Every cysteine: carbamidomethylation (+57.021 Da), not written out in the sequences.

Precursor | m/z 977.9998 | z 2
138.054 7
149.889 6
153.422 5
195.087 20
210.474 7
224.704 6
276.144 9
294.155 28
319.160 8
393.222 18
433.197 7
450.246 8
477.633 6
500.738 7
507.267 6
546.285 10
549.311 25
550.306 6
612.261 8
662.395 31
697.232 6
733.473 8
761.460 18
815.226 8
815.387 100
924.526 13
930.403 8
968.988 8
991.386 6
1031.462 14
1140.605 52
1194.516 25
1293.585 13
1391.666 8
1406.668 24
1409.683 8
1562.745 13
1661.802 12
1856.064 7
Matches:
  HGVVGVLVYTDPGDINDGK (prob. 0.99)
Modifications: none; Chemical formula: C86H135N23O29; Calculated mass: 1953.9796 Da; Intensity explained: 86%; Bond coverage: 13 of 18; Precursor neutral mass: 1953.985 Da; Order taken from the database: H1-G2, P12-D14, D17-K19
What each peak is:
195.087  b2+
276.144  b3-H2O+
294.155  b3+
319.160  y3+
393.222  b4+
433.197  y4+
450.246  b5+
546.285  y5+
549.311  b6+
612.261  int. PGDIND
662.395  b7+
733.473  a8+
761.460  b8+
815.387  y8+
924.526  b9+
930.403  y9+
968.988  prec-H2O++
1031.462  y10+
1140.605  b11+
1194.516  y11+
1293.585  y12+
1391.666  b14-H2O+
1406.668  y13+
1409.683  b14+
1562.745  y15+
1661.802  y16+

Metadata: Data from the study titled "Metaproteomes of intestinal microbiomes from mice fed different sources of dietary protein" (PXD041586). Study of how the source of dietary protein changes gut microbiota composition and function in mice, using metaproteomics of fecal samples. Conventional and germ-free C57BL/6J mice were fed a series of defined diets (soy, casein, brown rice, yeast, pea, egg white protein at 20% or 40%) for one week each, with feces collected at the end of each week. Recorded for this sample: strain: C57BL/6J; material: feces; treatment: 20% casein protein diet. The peptides come from proteins digested with trypsin. Fragmentation: HCD; instrument: Q Exactive HF.